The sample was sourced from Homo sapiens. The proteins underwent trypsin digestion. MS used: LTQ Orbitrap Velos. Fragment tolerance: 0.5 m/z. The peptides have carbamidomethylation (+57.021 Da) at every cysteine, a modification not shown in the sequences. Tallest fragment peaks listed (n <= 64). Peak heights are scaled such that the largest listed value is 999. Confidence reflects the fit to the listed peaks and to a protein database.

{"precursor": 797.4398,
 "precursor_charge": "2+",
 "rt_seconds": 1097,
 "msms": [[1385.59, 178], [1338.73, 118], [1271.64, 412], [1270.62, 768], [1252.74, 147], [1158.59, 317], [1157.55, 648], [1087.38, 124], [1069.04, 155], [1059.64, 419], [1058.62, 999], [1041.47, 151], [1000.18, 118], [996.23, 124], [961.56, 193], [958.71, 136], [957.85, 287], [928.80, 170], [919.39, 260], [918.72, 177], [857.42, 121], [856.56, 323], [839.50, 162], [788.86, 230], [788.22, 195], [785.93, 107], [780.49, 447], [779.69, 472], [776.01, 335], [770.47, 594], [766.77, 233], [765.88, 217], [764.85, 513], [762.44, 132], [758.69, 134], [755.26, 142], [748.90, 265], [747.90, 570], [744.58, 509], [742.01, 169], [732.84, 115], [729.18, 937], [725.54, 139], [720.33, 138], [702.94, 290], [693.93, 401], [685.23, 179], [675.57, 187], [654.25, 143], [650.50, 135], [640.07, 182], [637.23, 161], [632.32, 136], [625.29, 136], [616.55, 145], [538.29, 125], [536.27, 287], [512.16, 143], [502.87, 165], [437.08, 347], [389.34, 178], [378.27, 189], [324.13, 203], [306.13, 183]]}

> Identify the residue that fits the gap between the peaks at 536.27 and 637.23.
For a gap of 100.96, the match is threonine (T), with residue mass 101.05.

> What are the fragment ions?
| m/z | ion |
|---|---|
| 1058.62 | y9 |
| 729.18 | y13++ |
| 1270.62 | y11 |
| 1157.55 | y10 |
| 1059.64 | y9 iso1 |
| 1271.64 | y11 iso1 |
| 437.08 | b4 |
| 856.56 | y7 |
| 1158.59 | y10 iso1 |
| 536.27 | b5 |
| 324.13 | b3 |
| 788.22 | parent-H2O++ |
| 306.13 | b3-H2O |
| 389.34 | y3 |
| 1385.59 | y12 |
| 839.50 | b8 |
| 637.23 | b6 |
| 1041.47 | y9-NH3 |
| 1252.74 | y11-H2O |
| 654.25 | y5 |
| 755.26 | y6 |
| 720.33 | b7-H2O |
| 857.42 | y7 iso1 |

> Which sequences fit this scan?
HADIVTTTTHKTLR
Certainty: very strong